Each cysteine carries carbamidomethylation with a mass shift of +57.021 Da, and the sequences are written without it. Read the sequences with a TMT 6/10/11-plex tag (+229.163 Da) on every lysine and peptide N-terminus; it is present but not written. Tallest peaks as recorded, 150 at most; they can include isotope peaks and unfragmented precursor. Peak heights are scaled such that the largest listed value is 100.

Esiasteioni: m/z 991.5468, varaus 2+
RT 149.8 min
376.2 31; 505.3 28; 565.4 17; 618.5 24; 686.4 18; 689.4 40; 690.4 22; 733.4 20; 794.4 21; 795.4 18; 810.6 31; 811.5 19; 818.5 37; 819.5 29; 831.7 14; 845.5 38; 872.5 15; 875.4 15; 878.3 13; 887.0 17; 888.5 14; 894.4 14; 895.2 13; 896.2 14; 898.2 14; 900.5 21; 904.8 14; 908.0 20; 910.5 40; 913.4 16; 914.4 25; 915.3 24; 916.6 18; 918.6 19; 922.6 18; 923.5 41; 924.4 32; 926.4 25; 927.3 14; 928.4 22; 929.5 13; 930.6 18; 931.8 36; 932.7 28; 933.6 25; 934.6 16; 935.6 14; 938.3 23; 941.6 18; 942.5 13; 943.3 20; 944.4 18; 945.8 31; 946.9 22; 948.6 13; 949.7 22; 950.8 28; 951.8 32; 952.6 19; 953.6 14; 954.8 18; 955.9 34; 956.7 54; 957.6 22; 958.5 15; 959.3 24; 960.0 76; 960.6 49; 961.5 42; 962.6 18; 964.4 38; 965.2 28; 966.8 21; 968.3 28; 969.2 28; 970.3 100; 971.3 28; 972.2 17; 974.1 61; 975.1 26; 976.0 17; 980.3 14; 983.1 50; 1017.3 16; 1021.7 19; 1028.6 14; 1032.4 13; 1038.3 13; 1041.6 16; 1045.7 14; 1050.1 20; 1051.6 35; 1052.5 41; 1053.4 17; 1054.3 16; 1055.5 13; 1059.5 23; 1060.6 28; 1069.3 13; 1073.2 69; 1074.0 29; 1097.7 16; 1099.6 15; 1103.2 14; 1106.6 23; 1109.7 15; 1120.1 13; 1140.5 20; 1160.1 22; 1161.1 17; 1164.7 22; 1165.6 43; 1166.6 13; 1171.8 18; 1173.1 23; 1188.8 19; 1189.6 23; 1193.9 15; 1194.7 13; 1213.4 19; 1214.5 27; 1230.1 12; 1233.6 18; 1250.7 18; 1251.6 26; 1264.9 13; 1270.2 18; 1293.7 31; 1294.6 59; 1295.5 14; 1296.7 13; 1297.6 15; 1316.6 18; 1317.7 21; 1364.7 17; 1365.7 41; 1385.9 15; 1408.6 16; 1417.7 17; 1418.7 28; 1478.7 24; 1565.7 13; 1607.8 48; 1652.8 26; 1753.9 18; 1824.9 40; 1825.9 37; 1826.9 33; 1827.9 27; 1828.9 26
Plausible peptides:
  TSFTQEQIEALEK - 90%
Modified residues: only the fixed ones | Elemental formula: C82[13C]8H146N18[15N]2O29 | Theoretical neutral mass: 1981.0774 Da | Mass error: +0.8 ppm | Share of listed intensity explained: 13% | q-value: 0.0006 | Measured neutral mass: 1981.079 Da
Peak annotations:
m/z 376.2: y1
m/z 505.3: y2
m/z 565.4: b3
m/z 618.5: y3
m/z 689.4: y4
m/z 690.4: y4 M+1
m/z 794.4: b5
m/z 818.5: y5
m/z 923.5: b6
m/z 931.8: y6
m/z 1051.6: b7
m/z 1059.5: y7
m/z 1164.7: b8
m/z 1188.8: y8
m/z 1293.7: b9
m/z 1316.6: y9
m/z 1364.7: b10
m/z 1417.7: y10

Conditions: Taxon: Mus musculus. The enzyme used for digestion was trypsin. Which instrument and fragmentation? Orbitrap Fusion Lumos and CID. Fragment masses are of low resolution, good to about 0.5 m/z.